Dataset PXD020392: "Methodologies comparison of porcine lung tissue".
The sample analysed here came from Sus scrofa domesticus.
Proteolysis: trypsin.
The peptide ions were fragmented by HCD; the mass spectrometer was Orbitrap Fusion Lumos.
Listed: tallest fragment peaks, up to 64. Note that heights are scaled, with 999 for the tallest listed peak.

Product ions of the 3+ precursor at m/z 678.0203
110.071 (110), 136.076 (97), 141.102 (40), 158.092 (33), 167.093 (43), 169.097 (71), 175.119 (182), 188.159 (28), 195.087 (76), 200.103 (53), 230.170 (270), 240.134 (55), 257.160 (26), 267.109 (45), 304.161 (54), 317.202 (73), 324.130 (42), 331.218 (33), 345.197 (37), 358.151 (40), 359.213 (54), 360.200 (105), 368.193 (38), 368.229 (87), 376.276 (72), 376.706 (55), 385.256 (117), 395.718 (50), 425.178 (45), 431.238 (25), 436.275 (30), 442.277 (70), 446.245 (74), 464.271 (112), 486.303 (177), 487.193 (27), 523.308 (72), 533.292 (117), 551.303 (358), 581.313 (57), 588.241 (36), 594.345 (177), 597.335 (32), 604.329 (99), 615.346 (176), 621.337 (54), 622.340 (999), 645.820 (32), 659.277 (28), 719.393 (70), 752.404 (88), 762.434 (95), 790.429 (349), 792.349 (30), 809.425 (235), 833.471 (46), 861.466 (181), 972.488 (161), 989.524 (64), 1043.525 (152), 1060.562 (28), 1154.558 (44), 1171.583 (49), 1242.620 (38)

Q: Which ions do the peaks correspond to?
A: [(175.119, "y_1"), (385.256, "y_3"), (486.303, "y_4"), (615.346, "y_5"), (752.404, "y_6"), (376.706, "y_6++"), (809.425, "y_7"), (972.488, "y_8"), (1043.525, "y_9"), (1171.583, "y_10"), (1242.620, "y_11"), (317.202, "b_1"), (464.271, "b_2"), (551.303, "b_3"), (622.340, "b_4"), (719.393, "b_5"), (790.429, "b_6"), (861.466, "b_7"), (989.524, "b_8"), (1060.562, "b_9"), (158.092, "y_1-NH3"), (368.229, "y_3-NH3"), (597.335, "y_5-H2O"), (368.193, "y_6-NH3++"), (1154.558, "y_10-NH3"), (533.292, "b_3-H2O"), (604.329, "b_4-H2O"), (436.275, "a_2"), (523.308, "a_3"), (594.345, "a_4"), (762.434, "a_6"), (833.471, "a_7"), (141.102, "int. AP-CO"), (167.093, "int. GH-CO"), (169.097, "int. AP"), (195.087, "int. GH"), (200.103, "int. AQ"), (240.134, "int. APA"), (267.109, "int. HE"), (324.130, "int. GHE"), (358.151, "int. YGH"), (425.178, "int. GHET"), (487.193, "int. YGHE"), (110.071, "immonium H"), (136.076, "immonium Y"), (230.170, "cleaved tag")]

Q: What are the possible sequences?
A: {"(+229.16)-SFSAPAAQAYGHETPLR": "99%"}

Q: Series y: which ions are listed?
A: y1, y3, y4, y5, y6, y7, y8, y9, y10 and y11.